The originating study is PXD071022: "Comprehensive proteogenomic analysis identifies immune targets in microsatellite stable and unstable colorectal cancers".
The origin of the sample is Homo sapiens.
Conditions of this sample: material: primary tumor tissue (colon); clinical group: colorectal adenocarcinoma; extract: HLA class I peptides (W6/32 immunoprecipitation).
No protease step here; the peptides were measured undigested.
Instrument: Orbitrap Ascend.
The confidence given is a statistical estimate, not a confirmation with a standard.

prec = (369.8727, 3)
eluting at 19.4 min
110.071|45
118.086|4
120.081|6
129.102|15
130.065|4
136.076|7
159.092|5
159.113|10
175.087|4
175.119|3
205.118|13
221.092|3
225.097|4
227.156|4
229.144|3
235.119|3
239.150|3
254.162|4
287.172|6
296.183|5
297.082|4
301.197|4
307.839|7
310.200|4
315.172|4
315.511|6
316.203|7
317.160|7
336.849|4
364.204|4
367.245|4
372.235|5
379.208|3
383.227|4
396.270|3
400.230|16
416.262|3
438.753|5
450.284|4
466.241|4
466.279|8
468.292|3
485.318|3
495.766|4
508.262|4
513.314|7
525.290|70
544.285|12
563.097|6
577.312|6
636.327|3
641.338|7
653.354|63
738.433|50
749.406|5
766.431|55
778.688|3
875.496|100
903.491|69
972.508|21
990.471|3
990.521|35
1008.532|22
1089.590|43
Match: RRPDQIHSV
Est. probability: 99%
Next best: none close
Calculated monoisotopic mass: 1106.5945 Da; Matched intensity: 66%; Neutral mass: 1106.596 Da; Order not shown by the fragments: R1-D4
Fragment annotation: a7 = 875.50, b4 = 525.29, b7 = 903.49, b5 = 653.35, b6 = 766.43, a6 = 738.43, imm H = 110.07, b8 = 990.52, b8-H2O = 972.51, y2 = 205.12, b2-NH3 = 296.18, b6-NH3 = 749.41, b4-NH3 = 508.26, y1 = 118.09, internal QIHS = 466.24, internal RP = 254.16, b8 2+ = 495.77, internal HS = 225.10, b5-NH3 = 636.33, internal QIH = 379.21